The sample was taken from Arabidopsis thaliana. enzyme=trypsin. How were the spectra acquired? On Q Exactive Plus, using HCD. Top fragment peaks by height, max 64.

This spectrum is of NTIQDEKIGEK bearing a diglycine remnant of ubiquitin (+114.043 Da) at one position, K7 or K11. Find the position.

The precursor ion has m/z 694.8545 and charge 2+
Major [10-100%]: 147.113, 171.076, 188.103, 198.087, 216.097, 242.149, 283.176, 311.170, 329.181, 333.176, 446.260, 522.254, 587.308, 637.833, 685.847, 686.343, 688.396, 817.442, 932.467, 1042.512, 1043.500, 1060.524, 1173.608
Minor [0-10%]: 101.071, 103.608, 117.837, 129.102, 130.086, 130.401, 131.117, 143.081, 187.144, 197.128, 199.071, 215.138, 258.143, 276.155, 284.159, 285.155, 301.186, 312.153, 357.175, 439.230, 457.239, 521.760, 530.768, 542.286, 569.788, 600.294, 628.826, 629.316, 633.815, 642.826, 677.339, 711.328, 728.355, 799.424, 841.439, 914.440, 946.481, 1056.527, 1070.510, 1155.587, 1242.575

K7 carries the modification: NTIQDEK[+114.0429]IGEK. With the modification on K7 there is a fit to y1 at 147.113, y3 at 333.176 and y4 at 446.260; with it on K11 there is not.

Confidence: high, 99%
Peaks accounted for: 147.113 y1 +K, 276.155 y2 +E, 333.176 y3 +G, 446.260 y4 +I, 688.396 y5 +K[+114.0429], 817.442 y6 +E, 932.467 y7 +D, 1060.524 y8 +Q, 530.768 y8 2+, 1173.608 y9 +I, 587.308 y9 2+, 637.833 y10 2+ +T, 216.097 b2 +NT, 329.181 b3 +I, 457.239 b4 +Q, 1056.527 b8, 129.102 y1-H2O, 130.086 y1-NH3, 258.143 y2-H2O, 799.424 y6-H2O, 1042.512 y8-H2O, 1043.500 y8-NH3, 521.760 y8-H2O 2+, 522.254 y8-NH3 2+, 628.826 y10-H2O 2+, 629.316 y10-NH3 2+, 198.087 b2-H2O, 199.071 b2-NH3, 311.170 b3-H2O, 312.153 b3-NH3, 439.230 b4-H2O, 188.103 a2, 301.186 a3, 685.847 precursor-H2O 2+, 686.343 precursor-NH3 2+, 187.144 int(TI-CO), 197.128 int(TI-H2O), 215.138 int(TI), 242.149 int(IQ), 357.175 int(IQD), 600.294 int(DEK[+114.0429]I), 101.071 imm. Q